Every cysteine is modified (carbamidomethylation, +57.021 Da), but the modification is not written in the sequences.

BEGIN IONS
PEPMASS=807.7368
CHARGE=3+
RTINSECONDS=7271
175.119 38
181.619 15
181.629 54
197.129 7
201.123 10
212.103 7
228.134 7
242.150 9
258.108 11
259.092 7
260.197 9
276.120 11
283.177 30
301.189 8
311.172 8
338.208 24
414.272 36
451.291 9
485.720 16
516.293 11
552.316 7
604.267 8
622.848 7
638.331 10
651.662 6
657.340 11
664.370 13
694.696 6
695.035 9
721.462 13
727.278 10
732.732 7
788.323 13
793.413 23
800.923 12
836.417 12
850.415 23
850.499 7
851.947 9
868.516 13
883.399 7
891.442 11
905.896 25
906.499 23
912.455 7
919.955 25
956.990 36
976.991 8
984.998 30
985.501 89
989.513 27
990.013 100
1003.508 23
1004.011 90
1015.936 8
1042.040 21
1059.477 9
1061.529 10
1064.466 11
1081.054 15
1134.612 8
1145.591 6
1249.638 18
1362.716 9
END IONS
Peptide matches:
* CTPTEAQLSAIDDLIESMSLVK (0.90)
Formula: C102H173N25O38S2 | Precursor mass error: +2.9 ppm | Bonds covered: 7 of 21 | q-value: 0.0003 | Observed mass: 2420.189 Da | Order not fixed by the main ion series: C1-Q7, L8-A10, D13-L14, S17-K22
What each peak is: 664.370 y6+, 793.413 y7+ +E, 906.499 y8+ +I, 1134.612 y10+ +DL, 1249.638 y11+ +D, 1362.716 y12+ +I, 788.323 b7+, 1059.477 b10+ +LSA, 883.399 b8-H2O+

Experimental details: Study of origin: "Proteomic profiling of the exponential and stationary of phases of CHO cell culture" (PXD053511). The sample was sourced from Cricetulus griseus. Experimental condition: strain: CHO-K1GS (non-antibody producing); material: cell pellet; medium: CD FortiCHO with 4 mM L-glutamine; treatment: cycloheximide before harvest; dose: 100 µg/ml for 5 min; time: 96 h (exponential phase). The digestion used trypsin. Instrument and fragmentation method: Orbitrap Eclipse, HCD.